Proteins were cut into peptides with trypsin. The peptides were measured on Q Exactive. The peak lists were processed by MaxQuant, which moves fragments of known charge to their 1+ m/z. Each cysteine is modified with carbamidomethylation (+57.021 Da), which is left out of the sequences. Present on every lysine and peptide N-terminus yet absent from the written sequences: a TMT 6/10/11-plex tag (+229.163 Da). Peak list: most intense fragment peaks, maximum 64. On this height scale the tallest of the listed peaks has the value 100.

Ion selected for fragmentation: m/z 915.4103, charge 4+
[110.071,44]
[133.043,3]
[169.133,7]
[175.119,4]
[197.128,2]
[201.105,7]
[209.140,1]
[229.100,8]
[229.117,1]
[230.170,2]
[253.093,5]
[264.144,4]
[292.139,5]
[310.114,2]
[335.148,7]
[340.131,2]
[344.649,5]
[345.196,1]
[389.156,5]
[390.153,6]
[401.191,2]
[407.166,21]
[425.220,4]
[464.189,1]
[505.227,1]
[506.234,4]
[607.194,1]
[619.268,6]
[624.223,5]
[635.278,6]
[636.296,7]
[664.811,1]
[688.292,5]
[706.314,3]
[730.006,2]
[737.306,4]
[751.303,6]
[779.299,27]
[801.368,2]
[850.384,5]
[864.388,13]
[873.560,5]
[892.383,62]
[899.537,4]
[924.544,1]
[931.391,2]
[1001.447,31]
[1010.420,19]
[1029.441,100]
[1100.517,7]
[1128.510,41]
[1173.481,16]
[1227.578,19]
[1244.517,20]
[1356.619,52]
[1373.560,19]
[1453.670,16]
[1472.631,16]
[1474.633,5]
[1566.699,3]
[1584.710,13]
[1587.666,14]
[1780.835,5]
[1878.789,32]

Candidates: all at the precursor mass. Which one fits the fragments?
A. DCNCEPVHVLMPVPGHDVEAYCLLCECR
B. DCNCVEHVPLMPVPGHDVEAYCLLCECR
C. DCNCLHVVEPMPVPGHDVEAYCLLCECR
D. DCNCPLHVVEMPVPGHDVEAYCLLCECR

The answer is C. Count the b and y ions that match: 20 for A, 20 for B, 25 for C and 20 for D.

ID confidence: confident, 99%
Fragment assignments:
  175.12 y1 +R
  335.15 y2 +C
  464.19 y3 +E
  624.22 y4 +C
  737.31 y5 +L
  850.38 y6 +L
  1010.42 y7 +C
  1173.48 y8 +Y
  1244.52 y9 +A
  1373.56 y10 +E
  1472.63 y11 +V
  1587.67 y12 +D
  1878.79 y15 +PGH
  345.20 b1 +D
  505.23 b2 +C
  619.27 b3 +N
  779.30 b4 +C
  892.38 b5 +L
  1029.44 b6 +H
  1128.51 b7 +V
  1227.58 b8 +V
  1356.62 b9 +E
  1453.67 b10 +P
  1584.71 b11 +M
  1780.84 b13 +PV
  607.19 y4-NH3
  931.39 y15-NH3 2+
  1566.70 b11-H2O
  751.30 a4
  864.39 a5
  1001.45 a6
  1100.52 a7
  169.13 int. PV-CO
  197.13 int. PV
  201.11 int. PM-CO
  229.10 int. PM
  229.12 int. VE
  253.09 int. HD
  292.14 int. PGH
  310.11 int. GHD
  407.17 int. PGHD
  425.22 int. PMPV
  506.23 int. PGHDV
  635.28 int. PGHDVE
  110.07 immonium H
  133.04 immonium C(cam)
  230.17 tag ion